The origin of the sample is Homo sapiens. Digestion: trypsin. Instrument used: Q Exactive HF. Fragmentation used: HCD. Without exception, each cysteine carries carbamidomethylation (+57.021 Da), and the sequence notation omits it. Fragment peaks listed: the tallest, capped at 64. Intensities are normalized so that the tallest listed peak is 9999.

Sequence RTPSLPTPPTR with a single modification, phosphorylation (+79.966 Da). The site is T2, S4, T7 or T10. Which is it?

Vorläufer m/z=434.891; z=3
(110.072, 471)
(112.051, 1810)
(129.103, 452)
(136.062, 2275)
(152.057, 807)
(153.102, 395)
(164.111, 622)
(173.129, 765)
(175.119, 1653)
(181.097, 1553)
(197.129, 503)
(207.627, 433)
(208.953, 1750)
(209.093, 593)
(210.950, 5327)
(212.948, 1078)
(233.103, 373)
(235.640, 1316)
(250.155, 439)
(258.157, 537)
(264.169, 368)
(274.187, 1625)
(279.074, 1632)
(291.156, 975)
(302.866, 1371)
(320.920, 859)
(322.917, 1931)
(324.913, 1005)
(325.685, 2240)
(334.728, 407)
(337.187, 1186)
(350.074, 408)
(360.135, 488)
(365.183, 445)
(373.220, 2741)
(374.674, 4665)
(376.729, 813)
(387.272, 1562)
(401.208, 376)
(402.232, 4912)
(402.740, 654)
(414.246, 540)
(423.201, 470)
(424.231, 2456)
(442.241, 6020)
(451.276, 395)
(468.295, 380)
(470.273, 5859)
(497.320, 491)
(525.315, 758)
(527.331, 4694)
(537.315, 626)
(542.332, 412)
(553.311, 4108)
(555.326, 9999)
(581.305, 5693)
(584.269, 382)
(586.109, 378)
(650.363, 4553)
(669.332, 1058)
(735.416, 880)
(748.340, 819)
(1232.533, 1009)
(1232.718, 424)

Evidence: y6²⁺ at 374.674, b4 at 442.241 and b5 at 555.326. Fits T7. Does not fit S4. Take y4²⁺ at 235.640, y3 at 373.220 and y4 at 470.273: this evidence fits T7 and not T10. With the modification on T7 there is a fit to y6²⁺ at 374.674, b4 at 442.241 and b5 at 555.326; with it on T2 there is not. The site of modification is T7; the peptide is RTPSLPT(+79.97)PPTR.

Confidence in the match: 0.99
Identified fragments:
- b5, 555.33
- b4, 442.24
- y4, 470.27
- parent-H3PO4³⁺, 402.23
- a5, 527.33
- y6²⁺, 374.67
- y6-H3PO4, 650.36
- y5-H3PO4, 553.31
- y3, 373.22
- b4-H2O, 424.23
- y6-H3PO4²⁺, 325.69
- y1, 175.12
- PT(+79.97) internal, 279.07
- y4²⁺, 235.64
- b7-H3PO4, 735.42
- y6, 748.34
- b5-H2O, 537.32
- a4, 414.25
- b2, 258.16